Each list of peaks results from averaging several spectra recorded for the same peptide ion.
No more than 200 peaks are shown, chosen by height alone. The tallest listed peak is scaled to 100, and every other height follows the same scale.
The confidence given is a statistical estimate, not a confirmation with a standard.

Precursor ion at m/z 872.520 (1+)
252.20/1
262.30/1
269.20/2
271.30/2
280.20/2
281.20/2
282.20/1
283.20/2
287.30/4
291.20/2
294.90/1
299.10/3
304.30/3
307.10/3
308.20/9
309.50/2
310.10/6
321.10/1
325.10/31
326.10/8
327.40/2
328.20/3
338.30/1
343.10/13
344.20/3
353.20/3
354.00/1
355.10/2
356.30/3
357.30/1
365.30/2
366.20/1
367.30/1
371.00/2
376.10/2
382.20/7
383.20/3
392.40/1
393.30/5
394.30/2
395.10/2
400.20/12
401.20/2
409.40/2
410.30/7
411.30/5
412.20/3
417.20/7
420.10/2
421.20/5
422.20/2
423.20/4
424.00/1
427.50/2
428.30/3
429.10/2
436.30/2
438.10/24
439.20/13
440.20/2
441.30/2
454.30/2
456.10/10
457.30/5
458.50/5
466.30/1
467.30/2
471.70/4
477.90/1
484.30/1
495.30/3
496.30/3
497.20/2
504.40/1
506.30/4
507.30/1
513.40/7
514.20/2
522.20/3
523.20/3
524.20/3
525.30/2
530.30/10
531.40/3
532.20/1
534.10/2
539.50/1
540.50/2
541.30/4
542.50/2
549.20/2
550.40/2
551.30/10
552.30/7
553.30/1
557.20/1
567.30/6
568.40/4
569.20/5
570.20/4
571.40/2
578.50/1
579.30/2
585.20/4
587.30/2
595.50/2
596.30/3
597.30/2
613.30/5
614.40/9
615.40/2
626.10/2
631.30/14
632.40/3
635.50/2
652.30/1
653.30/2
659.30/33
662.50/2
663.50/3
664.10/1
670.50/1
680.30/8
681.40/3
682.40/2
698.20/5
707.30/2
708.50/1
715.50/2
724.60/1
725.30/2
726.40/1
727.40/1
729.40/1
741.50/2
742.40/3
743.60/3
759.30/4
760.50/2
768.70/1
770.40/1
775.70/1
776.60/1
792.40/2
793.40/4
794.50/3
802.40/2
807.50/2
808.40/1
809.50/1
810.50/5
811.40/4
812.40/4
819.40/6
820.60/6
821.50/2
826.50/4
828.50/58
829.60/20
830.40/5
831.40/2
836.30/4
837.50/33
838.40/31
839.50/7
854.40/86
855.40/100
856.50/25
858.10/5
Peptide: LQTIIER
Match probability: 0.99
Modifications: none
Formula: C38H69N11O12
Calculated mass: 871.5127 Da
Matched intensity: 35%
Species: Escherichia coli
Residues whose order the peaks leave open: L1-Q2, I5-R7
Ions assigned: 530.30 is y4, 631.30 is y5, 343.10 is b3, 456.10 is b4, 400.20 is y3-17, 325.10 is b3-18, 438.10 is b4-18, 551.30 is b5-18, 680.30 is b6-18, 854.40 is precursor-18, 855.40 is precursor-17, 401.20 is y3-17 isotope, 531.40 is y4 isotope, 632.40 is y5 isotope, 681.40 is b6-18 isotope

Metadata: The sample comes from Escherichia coli. Fragmented using CID. Fragment masses are of low resolution, good to about 0.5 m/z.